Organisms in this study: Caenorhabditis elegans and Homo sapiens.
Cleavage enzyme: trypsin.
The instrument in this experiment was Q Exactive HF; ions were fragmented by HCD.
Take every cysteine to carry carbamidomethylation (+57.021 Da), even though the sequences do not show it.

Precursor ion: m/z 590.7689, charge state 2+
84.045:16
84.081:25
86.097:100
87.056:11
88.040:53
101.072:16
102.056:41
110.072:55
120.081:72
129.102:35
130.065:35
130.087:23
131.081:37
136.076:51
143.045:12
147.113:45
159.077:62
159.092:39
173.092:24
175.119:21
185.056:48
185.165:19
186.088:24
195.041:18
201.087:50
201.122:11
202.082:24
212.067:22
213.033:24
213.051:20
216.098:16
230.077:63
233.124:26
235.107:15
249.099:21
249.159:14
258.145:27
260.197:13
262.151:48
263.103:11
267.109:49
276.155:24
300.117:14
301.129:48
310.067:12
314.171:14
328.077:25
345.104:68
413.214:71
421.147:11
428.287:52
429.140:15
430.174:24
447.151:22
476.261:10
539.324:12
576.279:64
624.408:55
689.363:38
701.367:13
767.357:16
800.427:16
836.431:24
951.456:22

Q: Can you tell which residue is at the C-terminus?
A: The residue is lysine (K).

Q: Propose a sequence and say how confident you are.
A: DNDFIYHEK (high)

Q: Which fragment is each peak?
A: {"E-H2O immonium": 84.045, "K-NH3 immonium": 84.081, "L/I immonium": 86.097, "N immonium": 87.056, "a(1)+": 88.040, "E immonium": 102.056, "H immonium": 110.072, "F immonium": 120.081, "y(1)-H2O+": 129.102, "y(1)-NH3+": 130.087, "Y immonium": 136.076, "y(1)+": 147.113, "a(2)+": 202.082, "b(2)-H2O+": 212.067, "b(2)-NH3+": 213.051, "b(2)+": 230.077, "internal DF-CO": 235.107, "internal HE-H2O": 249.099, "y(2)-H2O+": 258.145, "internal DF": 263.103, "internal HE": 267.109, "y(2)+": 276.155, "internal YH": 301.129, "b(3)-NH3+": 328.077, "b(3)+": 345.104, "y(3)+": 413.214, "internal YHE": 430.174, "y(4)+": 576.279, "y(5)+": 689.363, "y(6)+": 836.431, "y(7)+": 951.456}